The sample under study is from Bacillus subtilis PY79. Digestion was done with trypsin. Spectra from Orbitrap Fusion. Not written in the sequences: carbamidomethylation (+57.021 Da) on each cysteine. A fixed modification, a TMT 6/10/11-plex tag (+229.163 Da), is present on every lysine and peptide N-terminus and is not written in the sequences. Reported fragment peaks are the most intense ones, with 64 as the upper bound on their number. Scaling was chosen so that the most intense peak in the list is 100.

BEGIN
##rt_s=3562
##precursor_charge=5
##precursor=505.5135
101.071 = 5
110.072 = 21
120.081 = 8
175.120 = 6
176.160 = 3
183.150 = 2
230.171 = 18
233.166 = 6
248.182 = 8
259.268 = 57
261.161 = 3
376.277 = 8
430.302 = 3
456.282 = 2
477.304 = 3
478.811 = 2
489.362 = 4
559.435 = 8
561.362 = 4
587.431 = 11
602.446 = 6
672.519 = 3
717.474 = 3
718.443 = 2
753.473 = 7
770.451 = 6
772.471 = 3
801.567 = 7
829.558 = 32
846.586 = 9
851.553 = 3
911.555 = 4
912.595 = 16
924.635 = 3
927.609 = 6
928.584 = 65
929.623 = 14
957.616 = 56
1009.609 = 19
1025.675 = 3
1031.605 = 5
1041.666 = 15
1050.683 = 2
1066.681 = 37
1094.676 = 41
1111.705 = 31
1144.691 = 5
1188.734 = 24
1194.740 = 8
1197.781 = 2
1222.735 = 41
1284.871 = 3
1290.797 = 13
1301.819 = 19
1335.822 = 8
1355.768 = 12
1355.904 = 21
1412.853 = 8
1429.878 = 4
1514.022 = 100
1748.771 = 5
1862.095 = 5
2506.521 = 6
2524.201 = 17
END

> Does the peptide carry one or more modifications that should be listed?
No, nothing to report.

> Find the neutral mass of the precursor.
2522.531 Da, obtained as 5 × (m/z − 1.00728).

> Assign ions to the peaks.
y6: 928.58
b4: 957.62
b5: 1094.68
b6: 1222.74
a5: 1066.68
b3: 829.56
y8: 1188.73
immonium H: 110.07
y9: 1301.82
intact tag: 230.17
y7: 1041.67
a4: 929.62
b1: 587.43
a6: 1194.74
a1: 559.44
b7: 1335.82
y10-NH3: 1412.85
immonium F: 120.08
a3: 801.57
internal LF-CO: 233.17
y1: 175.12
immonium Q: 101.07
y6-NH3: 911.56
y10: 1429.88
internal LF: 261.16
a2: 672.52
y6-NH3++: 456.28
y4: 718.44

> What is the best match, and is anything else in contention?
- KLEQHQLFIPLKGER 0.99
Likely co-fragmented peptide: KPLDIIK, 3+, precursor 505.35. Ions: y1 376.28, y2 489.36, y3 602.45, y4 717.47, b4 912.60, y6 927.61, b5 1025.68